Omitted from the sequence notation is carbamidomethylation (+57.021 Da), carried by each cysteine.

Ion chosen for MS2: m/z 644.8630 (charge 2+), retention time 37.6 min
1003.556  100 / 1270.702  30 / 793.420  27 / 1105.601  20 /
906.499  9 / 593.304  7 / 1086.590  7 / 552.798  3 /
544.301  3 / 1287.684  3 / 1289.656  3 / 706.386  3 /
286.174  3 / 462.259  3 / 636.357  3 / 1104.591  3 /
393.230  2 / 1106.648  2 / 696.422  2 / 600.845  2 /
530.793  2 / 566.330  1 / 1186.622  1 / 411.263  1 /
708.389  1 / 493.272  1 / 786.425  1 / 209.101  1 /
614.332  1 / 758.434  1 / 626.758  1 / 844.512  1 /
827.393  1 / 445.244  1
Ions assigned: b3 286.174, y4-NH3 445.244, y4 462.259, y9-H2O^2 493.272, y10-NH3^2 544.301, y10^2 552.798, y5 593.304, y11-NH3^2 600.845, precursor-NH3^2 636.357, b7 696.422, y6 706.386, y7 793.420, y8 906.499, y9 1003.556, y10-H2O 1086.590, y10 1104.591
Best candidate: ALTPLSIMLSSR - almost certain, 99%
PTMs: none
Chemical formula: C56H101N15O17S
Calculated monoisotopic mass: 1287.7221 Da
Matched intensity: 70%
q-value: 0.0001
Source protein: FAD-binding FR-type domain-containing protein (PDIGIT_LOCUS5452, A0A9W4UDQ1)
Residues: 183-194
Precursor neutral mass: 1287.711 Da
Cleavage: one end was not made by the enzyme
Stretches of unproven order: A1-L2, L9-R12

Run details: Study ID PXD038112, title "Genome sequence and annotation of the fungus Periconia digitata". Species sampled: Periconia digitata. Mycelium ground in liquid nitrogen, sequential Tris/NaCl/urea/guanidine extraction, reduction, alkylation, trypsin digestion, C18 cleanup; nanoUHPLC timsTOF Pro PASEF DDA, Aurora C18 column, 57 min gradient. Experimental condition: strain: Y3 (CNCM I-4278); material: mycelium. Proteins were cut into peptides with trypsin. What were the spectra measured on? timsTOF Pro.